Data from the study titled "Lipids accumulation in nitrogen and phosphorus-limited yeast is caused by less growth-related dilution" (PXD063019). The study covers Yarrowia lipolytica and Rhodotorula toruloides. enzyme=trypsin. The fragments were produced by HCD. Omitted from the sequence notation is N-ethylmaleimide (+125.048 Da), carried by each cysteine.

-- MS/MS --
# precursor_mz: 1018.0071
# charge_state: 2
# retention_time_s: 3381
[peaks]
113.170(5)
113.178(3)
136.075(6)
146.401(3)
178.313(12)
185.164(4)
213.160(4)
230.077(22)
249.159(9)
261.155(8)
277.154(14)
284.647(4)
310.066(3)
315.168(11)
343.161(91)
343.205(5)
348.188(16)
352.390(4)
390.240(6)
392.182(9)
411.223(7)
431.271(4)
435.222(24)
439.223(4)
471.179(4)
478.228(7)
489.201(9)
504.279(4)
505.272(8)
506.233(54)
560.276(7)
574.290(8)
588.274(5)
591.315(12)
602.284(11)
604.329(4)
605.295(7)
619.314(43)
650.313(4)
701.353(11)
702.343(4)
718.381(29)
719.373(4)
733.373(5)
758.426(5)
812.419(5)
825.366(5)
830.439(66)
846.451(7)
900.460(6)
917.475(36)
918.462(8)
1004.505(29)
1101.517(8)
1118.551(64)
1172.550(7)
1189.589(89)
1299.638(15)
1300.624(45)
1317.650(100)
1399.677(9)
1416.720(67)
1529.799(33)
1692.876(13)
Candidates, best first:
1. NDLYLVQANSSPNLASSGGK, 0.99
Formula: C86H139N25O32
Mass error: -1.1 ppm
Cleavages seen: 14 of 19
Measured neutral mass: 2034.000 Da
Residues whose order the peaks leave open: N1-D2, N13-A15, G18-K20
Peak assignments: immonium Y (136.075) | internal LV-CO (185.164) | internal LV (213.160) | b2 (230.077) | internal LY-CO (249.159) | y3 (261.155) | internal LY (277.154) | a3 (315.168) | b3 (343.161) | y4 (348.188) | internal LYL (390.240) | internal DLY (392.182) | y5 (435.222) | a4 (478.228) | b4-NH3 (489.201) | b4 (506.233) | a5 (591.315) | b5-NH3 (602.284) | b5 (619.314) | y14-H2O^2 (650.313) | b6-NH3 (701.353) | b6 (718.381) | y8 (733.373) | y9-H2O (812.419) | y9 (830.439) | b7 (846.451) | b8-NH3 (900.460) | b8 (917.475) | y11 (1004.505) | b10-NH3 (1101.517) | b10 (1118.551) | y13-NH3 (1172.550) | y13 (1189.589) | y14-H2O (1299.638) | y14-NH3 (1300.624) | y14 (1317.650) | y15-NH3 (1399.677) | y15 (1416.720) | y16 (1529.799) | y17 (1692.876)